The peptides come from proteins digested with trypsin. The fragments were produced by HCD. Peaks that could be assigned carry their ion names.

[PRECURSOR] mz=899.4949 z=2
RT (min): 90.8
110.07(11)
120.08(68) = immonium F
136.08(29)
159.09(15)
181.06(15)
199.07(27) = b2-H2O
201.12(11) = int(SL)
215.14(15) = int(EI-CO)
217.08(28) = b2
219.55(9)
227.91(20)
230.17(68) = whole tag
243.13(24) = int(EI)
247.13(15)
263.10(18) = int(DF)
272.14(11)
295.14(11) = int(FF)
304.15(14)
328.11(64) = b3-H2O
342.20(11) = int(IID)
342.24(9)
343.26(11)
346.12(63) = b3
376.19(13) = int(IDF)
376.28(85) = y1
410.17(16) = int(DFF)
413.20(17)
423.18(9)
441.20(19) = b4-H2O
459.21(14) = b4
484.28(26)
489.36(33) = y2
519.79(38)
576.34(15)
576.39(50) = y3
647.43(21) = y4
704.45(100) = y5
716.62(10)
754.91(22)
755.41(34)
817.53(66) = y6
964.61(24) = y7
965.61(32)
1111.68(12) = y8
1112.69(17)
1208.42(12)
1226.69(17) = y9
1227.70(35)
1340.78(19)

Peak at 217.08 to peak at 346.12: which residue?
The step is 129.04; glutamate (E) has residue mass 129.04 and matches it.

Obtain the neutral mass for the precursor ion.
1796.975 Da, calculated as (m/z − 1.00728) × 2.

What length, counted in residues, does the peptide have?
The peptide has 14 residues.

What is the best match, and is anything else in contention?
ESEIIDFFLGASLK(tmt)
Assignment confidence: secure, 99%
Other contenders: -